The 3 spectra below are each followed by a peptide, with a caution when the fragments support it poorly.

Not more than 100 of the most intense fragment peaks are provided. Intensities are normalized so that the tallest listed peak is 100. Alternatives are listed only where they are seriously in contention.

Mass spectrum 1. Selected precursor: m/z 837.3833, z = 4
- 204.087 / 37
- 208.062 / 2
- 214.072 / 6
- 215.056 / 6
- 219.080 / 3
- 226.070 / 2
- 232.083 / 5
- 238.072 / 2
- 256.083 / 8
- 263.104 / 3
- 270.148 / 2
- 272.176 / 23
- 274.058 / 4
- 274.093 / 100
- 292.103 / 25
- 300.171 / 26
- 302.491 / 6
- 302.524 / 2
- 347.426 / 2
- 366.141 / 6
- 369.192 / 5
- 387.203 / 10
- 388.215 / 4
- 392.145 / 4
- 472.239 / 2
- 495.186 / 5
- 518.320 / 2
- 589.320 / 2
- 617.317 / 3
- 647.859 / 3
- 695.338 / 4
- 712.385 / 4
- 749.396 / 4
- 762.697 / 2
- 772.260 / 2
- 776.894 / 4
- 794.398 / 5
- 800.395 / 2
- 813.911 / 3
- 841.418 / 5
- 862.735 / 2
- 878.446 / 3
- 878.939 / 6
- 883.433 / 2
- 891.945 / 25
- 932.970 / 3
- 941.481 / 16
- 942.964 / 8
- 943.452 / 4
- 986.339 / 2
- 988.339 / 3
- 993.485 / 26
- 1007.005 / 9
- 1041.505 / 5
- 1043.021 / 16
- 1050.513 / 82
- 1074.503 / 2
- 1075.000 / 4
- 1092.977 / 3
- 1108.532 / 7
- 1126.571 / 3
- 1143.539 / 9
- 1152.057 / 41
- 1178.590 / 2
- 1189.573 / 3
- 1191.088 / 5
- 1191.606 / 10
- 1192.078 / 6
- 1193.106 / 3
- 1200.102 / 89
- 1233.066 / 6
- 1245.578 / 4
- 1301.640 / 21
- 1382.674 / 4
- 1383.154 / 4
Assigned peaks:
mz,ion
647.86,y12 2+
712.39,y13 2+ +E
776.89,y14 2+ +E
841.42,y15 2+ +E
891.95,y16 2+ +T
941.48,y17 2+ +V
1007.01,y18 2+ +M
1050.51,y19 2+ +S
1143.54,y20 2+ +W
762.70,y20 3+
300.17,b2 +LW
387.20,b3 +S
617.32,b5 +MV
883.43,y16-NH3 2+
932.97,y17-NH3 2+
1041.51,y19-H2O 2+
369.19,b3-H2O
272.18,a2
589.32,a5
204.09,ox HexNAc
274.09,ox NeuAc-H2O
292.10,ox NeuAc
366.14,ox HexHexNAc
800.40,Y0 3+
1200.10,Y0 2+
1301.64,Y1 2+
219.08,int SM
Putative peptide: LWSMVTEEERPTTAAGTNLHR and O-linked sugar of composition HexNAc1Hex1NeuAc2 (+947.323 Da), position not fixed by the fragments
Match probability: 0.90
Measured neutral mass: 3345.504 Da

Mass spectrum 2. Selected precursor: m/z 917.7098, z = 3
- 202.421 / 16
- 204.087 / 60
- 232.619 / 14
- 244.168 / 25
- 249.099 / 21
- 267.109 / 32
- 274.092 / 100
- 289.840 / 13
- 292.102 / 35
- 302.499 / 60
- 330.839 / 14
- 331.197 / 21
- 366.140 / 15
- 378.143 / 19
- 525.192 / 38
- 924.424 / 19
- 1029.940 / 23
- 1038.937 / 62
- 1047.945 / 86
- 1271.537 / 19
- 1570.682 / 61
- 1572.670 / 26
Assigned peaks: none made
Putative peptide: not identified
Measured neutral mass: 2750.108 Da

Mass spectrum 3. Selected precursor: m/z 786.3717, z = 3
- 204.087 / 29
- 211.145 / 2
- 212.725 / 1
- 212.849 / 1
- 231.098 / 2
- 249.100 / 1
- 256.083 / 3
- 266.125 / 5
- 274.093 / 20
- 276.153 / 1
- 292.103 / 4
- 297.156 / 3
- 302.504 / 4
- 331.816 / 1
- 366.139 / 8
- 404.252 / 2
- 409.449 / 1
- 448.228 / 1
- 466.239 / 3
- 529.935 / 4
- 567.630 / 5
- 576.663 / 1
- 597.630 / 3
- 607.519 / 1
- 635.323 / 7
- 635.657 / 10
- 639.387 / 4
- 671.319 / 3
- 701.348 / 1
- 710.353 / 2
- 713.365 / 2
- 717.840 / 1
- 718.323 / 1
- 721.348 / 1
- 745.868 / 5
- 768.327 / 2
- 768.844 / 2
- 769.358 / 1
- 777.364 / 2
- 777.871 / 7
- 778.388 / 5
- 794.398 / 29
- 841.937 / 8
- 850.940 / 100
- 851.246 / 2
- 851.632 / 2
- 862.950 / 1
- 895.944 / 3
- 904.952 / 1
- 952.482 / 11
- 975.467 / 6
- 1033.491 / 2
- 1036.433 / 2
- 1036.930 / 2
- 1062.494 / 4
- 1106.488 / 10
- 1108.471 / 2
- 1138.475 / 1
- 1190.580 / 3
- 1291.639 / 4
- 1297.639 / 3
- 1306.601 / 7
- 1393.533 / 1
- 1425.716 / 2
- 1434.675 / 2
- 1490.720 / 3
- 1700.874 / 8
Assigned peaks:
mz,ion
276.15,y2 +EK
404.25,y3 +K
975.47,y8
1062.49,y9 +S
1190.58,y10 +K
1291.64,y11 +T
710.35,y12 2+ +Q
1490.72,y13 +A
745.87,y13 2+
794.40,y14 2+ +P
529.94,y14 3+
211.15,b2 +IP
639.39,b6
1297.64,b12
1425.72,b13 +K
713.37,b13 2+
777.87,b14 2+ +E
701.35,y12-H2O 2+
769.36,b14-NH3 2+
204.09,ox HexNAc
274.09,ox NeuAc-H2O
292.10,ox NeuAc
366.14,ox HexHexNAc
567.63,Y0 3+
635.32,Y1 3+
850.94,Y0 2+
952.48,Y1 2+
1700.87,Y0
231.10,int ET
297.16,int PAQ
635.66,Y1 3+ M+1
Putative peptide: IPAQTKSPEETDKEK, carrying O-linked sugar of composition HexNAc1Hex1NeuAc1 (+656.228 Da) at an undetermined site
Match probability: 0.90
Measured neutral mass: 2356.093 Da

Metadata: The sample is from Homo sapiens. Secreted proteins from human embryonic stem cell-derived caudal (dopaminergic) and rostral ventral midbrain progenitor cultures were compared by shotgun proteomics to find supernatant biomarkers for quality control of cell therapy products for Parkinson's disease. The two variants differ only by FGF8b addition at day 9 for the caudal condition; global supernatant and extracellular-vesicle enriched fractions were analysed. Experimental condition: method: label-free LC-MS/MS, Q Exactive HF-X. The proteins were cleaved with trypsin. Ion dissociation was performed by HCD.